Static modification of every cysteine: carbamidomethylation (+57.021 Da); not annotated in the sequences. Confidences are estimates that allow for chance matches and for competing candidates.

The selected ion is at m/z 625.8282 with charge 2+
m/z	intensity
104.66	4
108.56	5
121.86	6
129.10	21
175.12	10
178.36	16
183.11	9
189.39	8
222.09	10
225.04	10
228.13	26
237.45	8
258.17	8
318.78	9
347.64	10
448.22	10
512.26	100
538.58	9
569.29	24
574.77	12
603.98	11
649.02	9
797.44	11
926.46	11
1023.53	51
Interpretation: INPEEHIDRK - very likely, 90%
Modified residues: none
Elemental formula: C53H87N17O18
Calculated mass: 1249.6415 Da
Error: +0.3 ppm
Intensity explained: 60%
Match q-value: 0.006
Observed mass: 1249.642 Da
Order not shown by the fragments: E5-K10
Interpreted peaks:
y1-H2O	129.10
b2	228.13
y8^2+	512.26
y9^2+	569.29
y6	797.44
y7	926.46
y8	1023.53

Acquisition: Origin (species): Vibrio cholerae O1 biovar El Tor str. N16961. Experimental condition: strain: N16961; material: membrane fraction; fraction: gel band 10. The proteins were cleaved with trypsin. Acquisition was done on Orbitrap Fusion Lumos.